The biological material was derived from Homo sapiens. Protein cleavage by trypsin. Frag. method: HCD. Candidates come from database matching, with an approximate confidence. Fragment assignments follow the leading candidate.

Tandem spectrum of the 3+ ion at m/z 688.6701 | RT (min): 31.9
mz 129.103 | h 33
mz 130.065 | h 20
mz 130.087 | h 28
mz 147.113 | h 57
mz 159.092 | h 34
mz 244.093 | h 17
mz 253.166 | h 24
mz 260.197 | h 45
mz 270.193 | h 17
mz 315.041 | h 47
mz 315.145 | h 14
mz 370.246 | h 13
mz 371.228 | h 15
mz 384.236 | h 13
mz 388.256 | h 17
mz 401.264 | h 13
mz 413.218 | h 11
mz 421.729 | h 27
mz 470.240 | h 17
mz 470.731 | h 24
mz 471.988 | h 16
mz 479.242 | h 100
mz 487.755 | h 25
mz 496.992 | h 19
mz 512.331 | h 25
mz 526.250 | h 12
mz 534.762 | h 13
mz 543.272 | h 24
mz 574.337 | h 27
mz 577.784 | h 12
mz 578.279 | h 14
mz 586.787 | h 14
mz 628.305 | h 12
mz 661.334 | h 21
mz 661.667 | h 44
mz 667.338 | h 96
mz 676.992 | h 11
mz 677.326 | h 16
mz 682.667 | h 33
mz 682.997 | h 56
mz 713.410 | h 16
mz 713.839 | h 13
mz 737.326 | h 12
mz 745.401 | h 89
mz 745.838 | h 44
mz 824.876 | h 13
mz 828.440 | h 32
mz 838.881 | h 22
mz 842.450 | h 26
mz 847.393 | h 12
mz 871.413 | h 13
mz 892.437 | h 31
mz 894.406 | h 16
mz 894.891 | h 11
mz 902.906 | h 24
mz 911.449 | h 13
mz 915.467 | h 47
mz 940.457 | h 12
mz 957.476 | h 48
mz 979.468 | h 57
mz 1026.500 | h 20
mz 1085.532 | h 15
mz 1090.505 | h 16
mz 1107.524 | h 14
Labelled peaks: 147.113: y1, 260.197: y2, 388.256: y3, 574.337: y4, 745.401: y6, 892.437: y7, 979.468: y8, 1107.524: y9, 270.193: b2, 384.236: b3, 512.331: b4, 713.410: b6, 842.450: b7, 421.729: b7^2+, 957.476: b8, 479.242: b8^2+, 1085.532: b9, 543.272: b9^2+, 586.787: b10^2+, 745.838: b13^2+, 838.881: b14^2+, 902.906: b15^2+, 129.103: y1-H2O, 130.087: y1-NH3, 370.246: y3-H2O, 371.228: y3-NH3, 828.440: y7-CH4SO, 915.467: y8-CH4SO, 1090.505: y9-NH3, 253.166: b2-NH3, 413.218: b7-NH3^2+, 940.457: b8-NH3, 470.240: b8-H2O^2+, 470.731: b8-NH3^2+, 534.762: b9-NH3^2+, 577.784: b10-H2O^2+, 578.279: b10-NH3^2+, 737.326: b13-NH3^2+, 667.338: precursor-CH4SO^3+, 682.667: precursor-H2O^3+, 682.997: precursor-NH3^3+, 244.093: int. NE, 315.145: int. WQ, 159.092: imm(W)
Peptide candidates:
1. LRNKSNEDQSM(+15.99)GNWQIK (99%)
PTMs: oxidation on M11 | Formula: C85H138N28O30S | Error: +1.5 ppm | Explained intensity: 78% | Source protein: Prelamin-A/C (LMNA, P02545) | Protein positions: 454-470 | Neutral mass: 2062.988 Da